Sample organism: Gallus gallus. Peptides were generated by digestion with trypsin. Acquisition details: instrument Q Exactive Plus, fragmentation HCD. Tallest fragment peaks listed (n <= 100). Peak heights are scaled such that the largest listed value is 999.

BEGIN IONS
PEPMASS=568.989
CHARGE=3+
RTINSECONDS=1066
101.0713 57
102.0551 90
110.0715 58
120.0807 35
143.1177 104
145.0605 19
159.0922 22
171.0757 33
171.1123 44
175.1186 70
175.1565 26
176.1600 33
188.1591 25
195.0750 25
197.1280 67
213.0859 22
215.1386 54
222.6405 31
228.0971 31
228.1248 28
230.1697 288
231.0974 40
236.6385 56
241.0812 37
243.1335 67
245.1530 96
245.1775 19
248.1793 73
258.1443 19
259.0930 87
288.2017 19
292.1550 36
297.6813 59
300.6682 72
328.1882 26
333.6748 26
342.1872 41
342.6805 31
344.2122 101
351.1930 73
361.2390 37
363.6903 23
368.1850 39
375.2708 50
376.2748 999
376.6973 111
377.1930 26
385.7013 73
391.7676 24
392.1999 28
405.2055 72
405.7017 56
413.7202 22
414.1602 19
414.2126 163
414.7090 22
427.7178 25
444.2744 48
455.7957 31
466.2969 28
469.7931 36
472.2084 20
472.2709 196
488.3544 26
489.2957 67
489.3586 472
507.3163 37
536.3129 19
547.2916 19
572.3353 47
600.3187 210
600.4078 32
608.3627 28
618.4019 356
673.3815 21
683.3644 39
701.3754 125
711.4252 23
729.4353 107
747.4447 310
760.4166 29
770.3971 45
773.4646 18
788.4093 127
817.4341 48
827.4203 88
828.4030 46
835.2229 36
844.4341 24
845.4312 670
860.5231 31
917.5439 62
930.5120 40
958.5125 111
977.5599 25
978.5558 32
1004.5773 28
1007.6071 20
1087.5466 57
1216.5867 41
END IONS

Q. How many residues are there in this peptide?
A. Residues: 11.

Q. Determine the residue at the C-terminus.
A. Lysine, K.

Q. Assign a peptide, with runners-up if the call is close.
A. [+229.1629]-NQQTSGLEEIK[+229.1629] (0.99)

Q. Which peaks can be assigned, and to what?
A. 101.0713 -> immonium Q, 102.0551 -> immonium E, 143.1177 -> internal GL-CO, 145.0605 -> internal SG, 171.1123 -> internal GL, 215.1386 -> internal LE-CO, 230.1697 -> cleaved tag, 231.0974 -> internal EE-CO, 241.0812 -> internal EE-H2O, 243.1335 -> internal LE, 258.1443 -> internal SGL, 259.0930 -> internal EE, 344.2122 -> b(1), 376.2748 -> y(1), 444.2744 -> a(2), 472.2709 -> b(2), 489.3586 -> y(2), 572.3353 -> a(3), 618.4019 -> y(3), 673.3815 -> a(4), 683.3644 -> b(4)-H2O, 701.3754 -> b(4), 729.4353 -> y(4)-H2O, 747.4447 -> y(4), 760.4166 -> a(5), 770.3971 -> b(5)-H2O, 788.4093 -> b(5), 817.4341 -> a(6), 827.4203 -> b(6)-H2O, 828.4030 -> b(6)-NH3, 845.4312 -> b(6), 860.5231 -> y(5), 917.5439 -> y(6), 930.5120 -> a(7), 958.5125 -> b(7), 1004.5773 -> y(7), 1087.5466 -> b(8), 1216.5867 -> b(9)

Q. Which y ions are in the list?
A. y1, y2, y3, y4, y5, y6 and y7.

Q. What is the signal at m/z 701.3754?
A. Peak at m/z 701.3754, assigned b(4): the first 4 residues (NQQT), charge 1+.